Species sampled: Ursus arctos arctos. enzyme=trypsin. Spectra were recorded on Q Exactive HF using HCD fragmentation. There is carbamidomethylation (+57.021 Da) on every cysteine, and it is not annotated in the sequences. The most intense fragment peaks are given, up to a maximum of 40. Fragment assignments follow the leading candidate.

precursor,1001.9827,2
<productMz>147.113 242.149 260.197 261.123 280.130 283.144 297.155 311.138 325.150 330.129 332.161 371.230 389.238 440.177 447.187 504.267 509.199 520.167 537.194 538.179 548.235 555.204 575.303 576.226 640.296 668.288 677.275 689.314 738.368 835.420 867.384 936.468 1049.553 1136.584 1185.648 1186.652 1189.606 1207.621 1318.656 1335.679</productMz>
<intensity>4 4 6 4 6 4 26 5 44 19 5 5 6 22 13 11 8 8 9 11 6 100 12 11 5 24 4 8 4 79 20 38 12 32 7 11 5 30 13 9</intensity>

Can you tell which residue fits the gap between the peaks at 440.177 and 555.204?
A residue mass of 115.027, that of aspartate (D), matches the observed gap of 115.027.

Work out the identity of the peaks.
147.113 is y1 +K, 260.197 is y2 +L, 389.238 is y3 +E, 504.267 is y4 +D, 575.303 is y5 +A, 738.368 is y6 +Y, 835.420 is y7 +P, 936.468 is y8 +T, 1049.553 is y9 +L, 1136.584 is y10 +S, 1207.621 is y11 +A, 1335.679 is y12 +Q, 325.150 is b3 +[Gln->pyro-Glu]-QNV, 440.177 is b4 +D, 555.204 is b5 +D, 668.288 is b6 +L, 867.384 is b8 +QA, 371.230 is y3-H2O, 1189.606 is y11-H2O, 1318.656 is y12-NH3, 537.194 is b5-H2O, 538.179 is b5-NH3, 297.155 is a3, 640.296 is a6, 242.149 is int(LQ), 261.123 is int(PY), 330.129 is int(VDD), 332.161 is int(PYA), 447.187 is int(PYAD), 689.314 is int(PYADEL)

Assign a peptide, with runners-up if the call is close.
[Gln->pyro-Glu]-QNVDDLQASLTPYADELK (confident)

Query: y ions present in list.
y1, y2, y3, y4, y5, y6, y7, y8, y9, y10, y11 and y12.

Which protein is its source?
Apolipoprotein A-IV (APOA4, A0A8M1FT95, Ursus maritimus), residues 170 to 187 (not unique: other genes encoding it, 1).

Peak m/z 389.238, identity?
The ion y3 gives the peak at m/z 389.238; it corresponds to the last 3 residues (ELK), charge 1+.